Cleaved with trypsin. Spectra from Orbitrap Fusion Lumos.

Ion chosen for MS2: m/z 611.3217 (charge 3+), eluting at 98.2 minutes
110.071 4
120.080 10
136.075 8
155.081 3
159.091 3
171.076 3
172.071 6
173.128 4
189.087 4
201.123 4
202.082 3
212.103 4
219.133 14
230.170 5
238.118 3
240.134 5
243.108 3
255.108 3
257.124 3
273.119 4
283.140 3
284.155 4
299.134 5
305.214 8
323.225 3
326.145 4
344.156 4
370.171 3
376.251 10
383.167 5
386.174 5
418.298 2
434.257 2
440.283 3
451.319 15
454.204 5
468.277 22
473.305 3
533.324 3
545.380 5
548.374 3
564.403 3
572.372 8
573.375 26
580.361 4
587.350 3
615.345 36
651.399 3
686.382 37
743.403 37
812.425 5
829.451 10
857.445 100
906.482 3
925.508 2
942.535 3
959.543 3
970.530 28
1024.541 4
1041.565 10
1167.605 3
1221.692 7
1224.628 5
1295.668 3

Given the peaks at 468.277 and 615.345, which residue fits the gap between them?
gap=147.068; residue=phenylalanine (F); residue mass=147.068

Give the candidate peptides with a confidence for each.
[TMTpro]-YFAGNLASGGAAGATSL [confident]

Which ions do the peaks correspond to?
mz,ion
120.080,imm. F
136.075,imm. Y
171.076,TS-H2O internal
172.071,GN internal
189.087,TS internal
201.123,y(2)-H2O
202.082,SGG internal
219.133,y(2)
243.108,AGN internal
257.124,GGAA internal
273.119,ASGG internal
305.214,cleaved tag
440.283,a(1)
468.277,b(1)
587.350,a(2)
615.345,b(2)
686.382,b(3)
743.403,b(4)
829.451,a(5)
857.445,b(5)
942.535,a(6)
970.530,b(6)
1024.541,b(7)-NH3
1041.565,b(7)
1167.605,b(9)-H2O
1224.628,b(10)-H2O
1295.668,b(11)-H2O

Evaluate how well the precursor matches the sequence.
Theoretical m/z 611.3218; mass error -0.2 ppm.

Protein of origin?
ADP/ATP translocase 1 (Slc25a4, P48962), residues 112 to 128; the same sequence is also encoded elsewhere (other genes: 1).